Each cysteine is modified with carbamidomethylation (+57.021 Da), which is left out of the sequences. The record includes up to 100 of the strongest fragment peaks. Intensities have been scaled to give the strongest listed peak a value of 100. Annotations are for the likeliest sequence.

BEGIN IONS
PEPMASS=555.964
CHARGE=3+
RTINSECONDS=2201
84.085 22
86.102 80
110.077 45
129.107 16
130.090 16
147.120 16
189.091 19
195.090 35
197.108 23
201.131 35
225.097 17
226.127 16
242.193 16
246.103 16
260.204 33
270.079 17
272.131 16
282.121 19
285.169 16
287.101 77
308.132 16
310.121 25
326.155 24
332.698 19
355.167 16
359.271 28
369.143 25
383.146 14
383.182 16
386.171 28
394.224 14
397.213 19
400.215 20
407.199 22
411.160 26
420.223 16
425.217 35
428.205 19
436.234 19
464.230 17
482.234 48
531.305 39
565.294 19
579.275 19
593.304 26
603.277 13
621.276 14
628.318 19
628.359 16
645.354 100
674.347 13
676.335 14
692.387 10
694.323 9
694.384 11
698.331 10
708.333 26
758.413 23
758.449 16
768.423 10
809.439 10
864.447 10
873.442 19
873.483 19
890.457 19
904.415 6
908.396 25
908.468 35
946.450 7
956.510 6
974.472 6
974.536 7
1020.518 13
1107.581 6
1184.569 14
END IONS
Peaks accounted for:
m/z 645.35: y(6)+
m/z 287.10: int. NGD
m/z 482.23: b(5)+
m/z 531.31: y(5)+
m/z 201.13: b(2)+
m/z 908.47: b(9)+
m/z 425.22: b(4)+
m/z 260.20: y(2)+
m/z 359.27: y(3)+
m/z 386.17: int. NGDV
m/z 326.16: int. TSH
m/z 84.09: imm(K-NH3)
m/z 407.20: b(4)-H2O+
m/z 628.32: y(6)-NH3+
m/z 282.12: int. SHG
m/z 397.21: b(8)++
m/z 579.28: b(6)+
m/z 873.48: y(8)+
m/z 890.46: b(9)-H2O+
m/z 464.23: b(5)-H2O+
m/z 130.09: y(1)-NH3+
m/z 129.11: y(1)-H2O+
m/z 147.12: y(1)+
m/z 242.19: y(2)-H2O+
m/z 272.13: int. GDV
m/z 758.45: y(7)+
m/z 674.35: b(7)-H2O+
m/z 692.39: b(7)+
m/z 974.54: y(9)+
m/z 956.51: y(9)-H2O+
Shortlist:
1) VTSHGPLTDLNGDVLK [very high]
Modified residues: none
Chemical formula: C72H120N20O25
Share of listed intensity explained: 49%
Measured neutral mass: 1664.870 Da
Order taken from the database: V1-T2, S3-H4, G12-D13

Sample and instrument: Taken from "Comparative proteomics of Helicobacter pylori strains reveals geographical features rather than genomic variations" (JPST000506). The digesting enzyme was trypsin.